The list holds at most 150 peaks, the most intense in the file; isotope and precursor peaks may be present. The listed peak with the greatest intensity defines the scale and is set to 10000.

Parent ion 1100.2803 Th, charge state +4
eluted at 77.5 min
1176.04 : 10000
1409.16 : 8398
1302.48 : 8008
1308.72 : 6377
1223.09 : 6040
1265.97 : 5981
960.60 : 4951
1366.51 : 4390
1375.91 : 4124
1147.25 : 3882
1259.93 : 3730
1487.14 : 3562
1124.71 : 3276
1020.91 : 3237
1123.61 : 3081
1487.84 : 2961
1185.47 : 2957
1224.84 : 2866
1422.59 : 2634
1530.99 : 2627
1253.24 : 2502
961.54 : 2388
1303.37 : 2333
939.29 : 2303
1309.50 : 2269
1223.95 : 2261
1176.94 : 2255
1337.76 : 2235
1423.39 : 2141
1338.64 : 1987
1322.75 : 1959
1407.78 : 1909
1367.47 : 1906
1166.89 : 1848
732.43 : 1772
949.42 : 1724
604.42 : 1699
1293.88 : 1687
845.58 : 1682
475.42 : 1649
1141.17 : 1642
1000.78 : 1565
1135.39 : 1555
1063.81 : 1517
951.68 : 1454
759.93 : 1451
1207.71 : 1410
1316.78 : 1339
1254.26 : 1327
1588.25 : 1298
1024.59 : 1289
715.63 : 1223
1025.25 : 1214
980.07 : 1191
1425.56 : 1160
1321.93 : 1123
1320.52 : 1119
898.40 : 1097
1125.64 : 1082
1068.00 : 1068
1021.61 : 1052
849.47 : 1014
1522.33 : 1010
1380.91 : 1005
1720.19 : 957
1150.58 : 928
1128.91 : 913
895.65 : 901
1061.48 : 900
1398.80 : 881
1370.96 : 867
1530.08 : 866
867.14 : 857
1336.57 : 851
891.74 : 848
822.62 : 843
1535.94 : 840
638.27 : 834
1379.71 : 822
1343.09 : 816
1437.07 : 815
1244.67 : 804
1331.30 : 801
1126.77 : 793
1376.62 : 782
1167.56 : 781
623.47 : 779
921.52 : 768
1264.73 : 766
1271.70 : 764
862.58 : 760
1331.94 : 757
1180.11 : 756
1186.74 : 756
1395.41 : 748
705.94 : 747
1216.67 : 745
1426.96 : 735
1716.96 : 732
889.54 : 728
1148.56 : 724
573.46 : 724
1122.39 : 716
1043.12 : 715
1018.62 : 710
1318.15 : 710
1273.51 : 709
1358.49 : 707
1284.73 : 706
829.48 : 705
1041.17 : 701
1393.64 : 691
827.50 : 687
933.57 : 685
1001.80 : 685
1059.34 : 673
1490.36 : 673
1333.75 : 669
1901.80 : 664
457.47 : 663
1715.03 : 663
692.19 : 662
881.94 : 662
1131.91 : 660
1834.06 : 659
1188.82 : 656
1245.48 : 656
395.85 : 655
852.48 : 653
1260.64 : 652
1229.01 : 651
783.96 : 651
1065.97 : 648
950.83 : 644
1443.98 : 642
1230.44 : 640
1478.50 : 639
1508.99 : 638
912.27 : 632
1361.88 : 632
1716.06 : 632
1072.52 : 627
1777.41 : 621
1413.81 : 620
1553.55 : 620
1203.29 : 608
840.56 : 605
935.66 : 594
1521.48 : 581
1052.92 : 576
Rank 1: STLMDTLFN[Deamidated]TKFEGEPATHTQPGVQLQSNTYDLQESNVR - 40%; alternatively STLMDTLFNTKFEGEPATHTQPGVQLQSNTYDLQESNVR isolated at M+1 - 35%; alternatively STLMDTLFNTKFEGEPATHTQ[Deamidated]PGVQLQSNTYDLQESNVR - 10%
Observed mass: 4397.092 Da
Fragment matches for the leading candidate: 475.42 = y4 | 604.42 = y5 | 732.43 = y6 | 827.50 = y7-H2O | 845.58 = y7 | 949.42 = b26^3+ | 960.60 = y8 | 961.54 = y8 13C | 1020.91 = b28^3+ | 1024.59 = b9 | 1061.48 = b19^2+ | 1123.61 = y9 | 1147.25 = b31^3+ | 1176.04 = b21^2+ | 1185.47 = b32^3+ | 1207.71 = y21^2+ or y10-NH3 | 1223.09 = b33^3+ | 1224.84 = b22^2+ or y10 | 1253.24 = b23^2+ | 1265.97 = b34^3+ | 1293.88 = y23^2+ or b24-H2O^2+ | 1302.48 = b24^2+ | 1308.72 = b35^3+ | 1366.51 = y36^3+ or b25^2+ | 1375.91 = b37^3+ | 1407.78 = y12-H2O | 1425.56 = y12 | 1487.14 = b27^2+ | 1530.99 = b28^2+ | 1588.25 = b29^2+ | 1720.19 = b31^2+ | 1777.41 = b32^2+ | 1834.06 = b33^2+

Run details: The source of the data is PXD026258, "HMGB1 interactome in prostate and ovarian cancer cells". This one is from Homo sapiens. Recorded for this sample: material: cancer cells. Digestion enzyme: trypsin. Acquisition details: instrument LTQ Orbitrap Velos, fragmentation CID. Fragment m/z values are accurate only to about 0.5.